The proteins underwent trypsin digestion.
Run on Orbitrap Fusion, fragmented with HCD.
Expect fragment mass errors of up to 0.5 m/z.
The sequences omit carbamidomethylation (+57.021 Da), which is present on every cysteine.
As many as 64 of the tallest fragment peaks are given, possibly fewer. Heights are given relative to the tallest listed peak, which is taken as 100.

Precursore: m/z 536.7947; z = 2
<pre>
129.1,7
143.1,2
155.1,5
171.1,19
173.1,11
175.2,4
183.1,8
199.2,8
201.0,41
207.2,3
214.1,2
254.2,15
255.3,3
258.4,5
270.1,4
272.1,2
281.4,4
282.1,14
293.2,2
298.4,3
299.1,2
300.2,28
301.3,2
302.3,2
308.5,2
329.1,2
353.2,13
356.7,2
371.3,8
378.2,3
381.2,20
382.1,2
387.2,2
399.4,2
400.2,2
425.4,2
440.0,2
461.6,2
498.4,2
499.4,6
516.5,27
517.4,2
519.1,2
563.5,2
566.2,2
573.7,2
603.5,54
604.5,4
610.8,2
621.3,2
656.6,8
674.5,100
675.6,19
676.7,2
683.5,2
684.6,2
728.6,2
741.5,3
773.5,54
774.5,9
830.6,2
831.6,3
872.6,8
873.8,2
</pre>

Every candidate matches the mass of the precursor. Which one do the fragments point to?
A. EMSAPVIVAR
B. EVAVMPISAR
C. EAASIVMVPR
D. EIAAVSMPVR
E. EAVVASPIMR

Select E (EAVVASPIMR). Matched b and y ions: 3 for A, 7 for B, 6 for C, 3 for D and 11 for E.

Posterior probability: 99%
Labelled peaks: y6 674.5, y7 773.5, y5 603.5, b2 201.0, b3 300.2, y4 516.5, b4-H2O 381.2, y6 13C 675.6, b3-H2O 282.1, a2 173.1, y7 13C 774.5, b2-H2O 183.1, y8 872.6, a4 371.3, y4-NH3 499.4, y1 175.2, y5 13C 604.5, b4 399.4, y8 13C 873.8, y4 13C 517.4, y4-H2O 498.4, b4-H2O 13C 382.1